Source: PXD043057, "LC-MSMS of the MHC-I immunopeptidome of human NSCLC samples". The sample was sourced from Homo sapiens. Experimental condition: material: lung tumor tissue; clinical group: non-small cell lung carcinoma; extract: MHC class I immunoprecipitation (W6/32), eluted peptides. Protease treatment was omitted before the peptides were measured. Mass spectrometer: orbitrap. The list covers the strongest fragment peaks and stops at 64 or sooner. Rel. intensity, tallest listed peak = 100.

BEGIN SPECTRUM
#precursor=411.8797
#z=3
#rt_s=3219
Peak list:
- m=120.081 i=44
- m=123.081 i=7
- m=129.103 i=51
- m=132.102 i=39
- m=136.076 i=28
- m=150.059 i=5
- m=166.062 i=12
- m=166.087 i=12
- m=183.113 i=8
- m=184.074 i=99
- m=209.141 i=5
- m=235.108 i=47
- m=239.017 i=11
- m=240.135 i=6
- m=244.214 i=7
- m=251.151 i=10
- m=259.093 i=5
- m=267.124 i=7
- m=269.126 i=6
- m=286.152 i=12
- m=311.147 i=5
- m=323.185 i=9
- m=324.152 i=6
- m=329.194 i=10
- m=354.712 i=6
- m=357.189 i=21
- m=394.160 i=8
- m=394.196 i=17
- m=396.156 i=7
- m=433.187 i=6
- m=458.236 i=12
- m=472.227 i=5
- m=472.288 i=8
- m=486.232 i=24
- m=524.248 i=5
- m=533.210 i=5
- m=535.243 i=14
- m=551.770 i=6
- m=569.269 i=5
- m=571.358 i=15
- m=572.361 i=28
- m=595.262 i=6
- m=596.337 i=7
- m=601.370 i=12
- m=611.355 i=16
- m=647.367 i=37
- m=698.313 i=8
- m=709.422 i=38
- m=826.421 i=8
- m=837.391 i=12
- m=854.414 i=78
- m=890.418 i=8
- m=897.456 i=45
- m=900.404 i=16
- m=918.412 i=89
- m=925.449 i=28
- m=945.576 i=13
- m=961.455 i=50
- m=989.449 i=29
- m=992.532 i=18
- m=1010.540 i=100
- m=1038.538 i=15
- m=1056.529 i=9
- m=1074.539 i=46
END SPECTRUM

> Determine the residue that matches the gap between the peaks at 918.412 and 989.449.
Observed difference: 71.037. Matching residue: alanine (A). Residue mass: 71.037.

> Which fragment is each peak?
132.102: y1
601.370: y5
286.152: b2
357.189: b3
486.232: b4
918.412: b7
989.449: b8
551.770: b9 2+
269.126: b2-NH3
235.108: b4-NH3 2+
569.269: b5-CH4SO
698.313: b6-CH4SO
854.414: b7-CH4SO
900.404: b7-H2O
925.449: b8-CH4SO
1038.538: b9-CH4SO
329.194: a3
458.236: a4
890.418: a7
961.455: a8
433.187: internal M[Oxidation]ER

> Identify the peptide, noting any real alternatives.
REAEM[Oxidation]ERALL 99%

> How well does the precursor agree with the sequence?
Calculated m/z: 411.8801; error: -0.9 ppm.

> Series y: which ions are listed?
y1 and y5.